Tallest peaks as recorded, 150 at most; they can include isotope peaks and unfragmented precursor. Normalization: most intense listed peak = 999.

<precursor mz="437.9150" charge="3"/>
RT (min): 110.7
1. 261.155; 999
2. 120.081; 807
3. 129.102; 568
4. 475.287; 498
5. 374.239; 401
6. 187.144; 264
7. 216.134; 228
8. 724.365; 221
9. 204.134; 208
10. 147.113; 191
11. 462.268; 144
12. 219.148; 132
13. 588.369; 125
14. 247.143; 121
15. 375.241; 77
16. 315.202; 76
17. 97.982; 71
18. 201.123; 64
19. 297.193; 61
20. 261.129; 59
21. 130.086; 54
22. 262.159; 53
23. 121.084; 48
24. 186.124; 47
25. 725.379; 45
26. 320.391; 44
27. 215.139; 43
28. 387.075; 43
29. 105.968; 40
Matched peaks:
| m/z | ion |
|---|---|
| 147.113 | y1 |
| 204.134 | y2 |
| 261.155 | y3 |
| 374.239 | y4 |
| 475.287 | y5 |
| 588.369 | y6 |
| 216.134 | b2 |
| 315.202 | b3 |
| 462.268 | b4 |
| 724.365 | b6 |
| 129.102 | y1-H2O |
| 130.086 | y1-NH3 |
| 186.124 | y2-H2O |
| 297.193 | b3-H2O |
| 187.144 | int. IT-CO |
| 215.139 | int. IT |
| 219.148 | int. VF-CO |
| 247.143 | int. VF |
| 375.241 | int. KVF |
| 120.081 | immonium F |
| 121.084 | immonium F isotope |
| 262.159 | y3 isotope |
Likeliest peptide: SKVFFDITIGGK
Confidence: 0.99
PTMs: none
Molecular formula: C62H98N14O17
Mass error: -0.2 ppm
Matched intensity: 94%
Bond coverage: 9 of 11
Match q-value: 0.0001
Organism: Caenorhabditis elegans
Neutral mass: 1310.723 Da
Stretches of unproven order: S1-K2, F5-D6

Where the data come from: The sample was prepared from Caenorhabditis elegans. Conditions of this sample: material: whole animals, neuronal proteins labelled by TurboID; genotype: pkc-1(nj3) loss of function; pan-neuronal TurboID; time: young adult; extract: streptavidin-enriched proteins, total peptides. Protein digestion was performed with trypsin. Fragmentation: HCD; instrument: Q Exactive HF.